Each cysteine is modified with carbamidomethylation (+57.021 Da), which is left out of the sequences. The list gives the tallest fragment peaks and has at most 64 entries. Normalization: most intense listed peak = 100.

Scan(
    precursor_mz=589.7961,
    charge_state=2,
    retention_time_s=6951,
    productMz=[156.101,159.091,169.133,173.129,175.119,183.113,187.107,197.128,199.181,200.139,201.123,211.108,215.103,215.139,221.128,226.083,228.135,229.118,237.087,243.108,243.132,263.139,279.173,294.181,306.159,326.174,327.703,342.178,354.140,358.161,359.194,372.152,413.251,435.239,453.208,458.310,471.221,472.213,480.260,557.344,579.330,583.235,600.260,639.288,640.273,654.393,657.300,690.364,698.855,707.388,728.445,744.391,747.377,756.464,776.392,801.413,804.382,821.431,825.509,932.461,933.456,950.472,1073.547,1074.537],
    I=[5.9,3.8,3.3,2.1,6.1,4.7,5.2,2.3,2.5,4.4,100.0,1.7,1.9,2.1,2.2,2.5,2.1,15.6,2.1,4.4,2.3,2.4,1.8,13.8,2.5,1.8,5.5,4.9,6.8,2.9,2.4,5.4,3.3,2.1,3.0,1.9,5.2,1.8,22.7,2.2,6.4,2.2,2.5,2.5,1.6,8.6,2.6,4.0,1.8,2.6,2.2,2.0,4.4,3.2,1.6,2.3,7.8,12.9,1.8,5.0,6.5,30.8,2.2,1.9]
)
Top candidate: DIENQVWFK
Confidence: confident
Could also be: nothing close
Modified residues: none
Molecular formula: C55H79N13O16
Theoretical neutral mass: 1177.5768 Da
Precursor mass error: +0.7 ppm
Explained intensity: 68%
Cleavages seen: 6 of 8
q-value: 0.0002
Protein: Glycine cleavage system H protein 2 (gcvH2, O67573)
Location: 20-28
Protein's organism: Aquifex aeolicus
Measured neutral mass: 1177.578 Da
Interpreted peaks: y2 (294.181), y3 (480.260), y4 (579.330), y5 (707.388), y6 (821.431), y7 (950.472), b2 (229.118), b3 (358.161), b5 (600.260), y5-NH3 (690.364), y7-H2O (932.461), b2-H2O (211.108), b5-NH3 (583.235), a2 (201.123), internal QV-CO (200.139), internal IE-CO (215.139), internal QV (228.135), internal NQ (243.108), internal IE (243.132), internal NQV (342.178), internal ENQ-H2O (354.140), internal ENQ (372.152), internal ENQV (471.221), Imm-W (159.091)

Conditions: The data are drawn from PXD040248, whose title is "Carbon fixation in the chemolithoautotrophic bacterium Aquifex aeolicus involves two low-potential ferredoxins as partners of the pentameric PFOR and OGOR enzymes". Sample: Aquifex aeolicus. Sample details: strain: VF5; material: cells; medium: SME mineral medium with thiosulfate under H2/CO2; time: late exponential phase; extract: total protein extract (5% SDS), S-Trap digestion. Proteins were proteolysed with trypsin. Tandem mass spectra were obtained on Q Exactive by means of HCD fragmentation.